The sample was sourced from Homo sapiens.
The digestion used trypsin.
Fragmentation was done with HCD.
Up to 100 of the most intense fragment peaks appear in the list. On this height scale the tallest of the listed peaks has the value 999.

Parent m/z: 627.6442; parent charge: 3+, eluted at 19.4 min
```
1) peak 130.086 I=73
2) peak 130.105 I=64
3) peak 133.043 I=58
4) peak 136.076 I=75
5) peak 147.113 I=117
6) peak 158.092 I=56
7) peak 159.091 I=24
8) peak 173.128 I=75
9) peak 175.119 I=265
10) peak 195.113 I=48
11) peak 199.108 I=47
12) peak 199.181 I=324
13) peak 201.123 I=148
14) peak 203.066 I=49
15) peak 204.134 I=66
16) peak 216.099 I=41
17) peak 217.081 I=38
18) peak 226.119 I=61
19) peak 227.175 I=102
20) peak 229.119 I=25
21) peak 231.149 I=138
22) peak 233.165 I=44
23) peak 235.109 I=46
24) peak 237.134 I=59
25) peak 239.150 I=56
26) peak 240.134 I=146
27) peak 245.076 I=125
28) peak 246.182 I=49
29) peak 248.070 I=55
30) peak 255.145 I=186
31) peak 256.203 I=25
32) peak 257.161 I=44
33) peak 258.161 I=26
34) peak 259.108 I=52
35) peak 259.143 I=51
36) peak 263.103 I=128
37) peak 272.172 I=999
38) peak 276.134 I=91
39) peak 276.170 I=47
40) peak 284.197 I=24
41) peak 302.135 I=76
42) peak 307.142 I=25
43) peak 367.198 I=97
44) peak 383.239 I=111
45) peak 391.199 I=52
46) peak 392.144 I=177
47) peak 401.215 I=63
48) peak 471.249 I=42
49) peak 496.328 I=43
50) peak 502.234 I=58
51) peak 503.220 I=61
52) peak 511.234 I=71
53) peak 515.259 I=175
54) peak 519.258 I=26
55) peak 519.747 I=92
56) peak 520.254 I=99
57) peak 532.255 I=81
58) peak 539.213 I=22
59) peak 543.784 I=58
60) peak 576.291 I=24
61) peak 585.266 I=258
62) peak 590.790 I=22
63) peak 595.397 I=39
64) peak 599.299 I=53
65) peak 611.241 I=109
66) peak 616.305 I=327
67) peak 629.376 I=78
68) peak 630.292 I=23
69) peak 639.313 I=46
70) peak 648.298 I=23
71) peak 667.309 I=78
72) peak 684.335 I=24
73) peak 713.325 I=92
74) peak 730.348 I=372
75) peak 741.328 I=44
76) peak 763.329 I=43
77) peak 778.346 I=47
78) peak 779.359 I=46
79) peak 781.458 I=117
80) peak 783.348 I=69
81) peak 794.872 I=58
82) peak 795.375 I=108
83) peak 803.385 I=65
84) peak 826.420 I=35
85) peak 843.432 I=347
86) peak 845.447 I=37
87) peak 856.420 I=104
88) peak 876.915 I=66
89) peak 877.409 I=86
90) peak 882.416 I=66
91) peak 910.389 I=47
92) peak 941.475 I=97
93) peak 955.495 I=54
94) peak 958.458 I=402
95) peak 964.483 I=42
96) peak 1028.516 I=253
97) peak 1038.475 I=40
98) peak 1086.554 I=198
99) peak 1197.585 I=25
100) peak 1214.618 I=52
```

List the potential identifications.
KFDEFQKDLNTNEPR (99%)

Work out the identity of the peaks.
ion	m/z
y_1-NH3	158.09
y_1	175.12
internal-DL-CO	201.12
internal-NT	216.10
internal-DE-CO	217.08
internal-DL	229.12
internal-FD-CO	235.11
internal-DE	245.08
y_2-NH3	255.15
internal-QK	257.16
b_2-H2O	258.16
b_2-NH3	259.14
internal-FD	263.10
y_2	272.17
internal-FQ	276.13
b_2	276.17
b_3	391.20
internal-FDE	392.14
y_3	401.22
b_4-H2O	502.23
b_4-NH3	503.22
b_8-NH3^2	511.23
y_4	515.26
internal-FQKD	519.26
b_8^2	519.75
b_8^2 isotope	520.25
internal-FDEF	539.21
y_9^2	543.78
b_9^2	576.29
y_10-NH3^2	599.30
y_5	616.31
a_5	639.31
b_5	667.31
y_6-NH3	713.33
y_6	730.35
b_6-NH3	778.35
y_13-NH3^2	794.87
b_6	795.38
y_13^2	803.39
y_7	843.43
y_14^2	876.92
y_14^2 isotope	877.41
y_8	958.46
y_9	1086.55
y_10-NH3	1197.59
y_10	1214.62

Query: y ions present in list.
y1, y2, y3, y4, y5, y6, y7, y8, y9, y10, y13 and y14.

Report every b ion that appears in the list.
b2, b3, b5, b6, b8 and b9.

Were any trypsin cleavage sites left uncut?
2, after K1 and K7.

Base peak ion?
mz=272.172; ion=y_2; description=the last 2 residues (PR), charge 1+